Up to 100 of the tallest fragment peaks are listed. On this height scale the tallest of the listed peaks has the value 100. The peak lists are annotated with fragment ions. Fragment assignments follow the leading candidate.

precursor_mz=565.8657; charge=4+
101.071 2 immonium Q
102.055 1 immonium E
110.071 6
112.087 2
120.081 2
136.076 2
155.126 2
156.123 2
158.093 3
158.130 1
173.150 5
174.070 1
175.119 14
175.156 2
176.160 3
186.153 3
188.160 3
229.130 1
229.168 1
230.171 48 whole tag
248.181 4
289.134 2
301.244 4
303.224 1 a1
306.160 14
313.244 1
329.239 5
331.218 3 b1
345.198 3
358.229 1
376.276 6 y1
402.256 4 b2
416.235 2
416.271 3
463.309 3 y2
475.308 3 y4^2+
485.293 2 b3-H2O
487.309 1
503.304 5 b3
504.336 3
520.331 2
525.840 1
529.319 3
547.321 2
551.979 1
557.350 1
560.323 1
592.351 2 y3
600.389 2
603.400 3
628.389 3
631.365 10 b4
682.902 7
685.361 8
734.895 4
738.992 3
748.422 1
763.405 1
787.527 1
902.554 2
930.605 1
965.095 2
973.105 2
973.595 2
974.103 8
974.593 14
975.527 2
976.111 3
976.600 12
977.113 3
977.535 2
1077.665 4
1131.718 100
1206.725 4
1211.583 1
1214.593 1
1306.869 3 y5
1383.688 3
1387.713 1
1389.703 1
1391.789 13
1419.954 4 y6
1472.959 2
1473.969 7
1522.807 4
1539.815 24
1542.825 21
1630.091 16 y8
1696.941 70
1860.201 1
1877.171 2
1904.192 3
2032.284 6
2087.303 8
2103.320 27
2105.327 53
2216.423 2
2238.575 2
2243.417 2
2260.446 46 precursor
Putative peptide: [TMT6plex]-TATQPLLK[TMT6plex]K[TMT6plex]ESK[TMT6plex]
Reliability: fairly high, 90%
Modified residues: a TMT 6/10/11-plex tag on the N-terminus, a TMT 6/10/11-plex tag on K8, a TMT 6/10/11-plex tag on K9 and a TMT 6/10/11-plex tag on K12
Formula: C91[13C]16H186N20[15N]4O27
Explained intensity: 22%
Backbone bonds with an ion: 10 of 11
Protein's organism: Homo sapiens
Precursor neutral mass: 2259.434 Da

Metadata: The sample was taken from Homo sapiens. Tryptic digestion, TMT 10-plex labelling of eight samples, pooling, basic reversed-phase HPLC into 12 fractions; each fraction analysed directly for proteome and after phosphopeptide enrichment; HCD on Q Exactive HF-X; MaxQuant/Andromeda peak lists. Experimental condition: strain: iPSC line with NKX2-1 GFP and SFTPC tdTomato reporters; material: iPSC-derived alveolar epithelial type 2 cells; genotype: doxycycline-inducible KRAS G12D in AAVS1; extract: whole proteome; tmt mix: doxycycline vs vehicle. Digest: trypsin. MS used: Q Exactive HF-X. The software merged each recognised isotope cluster into one peak at charge 1.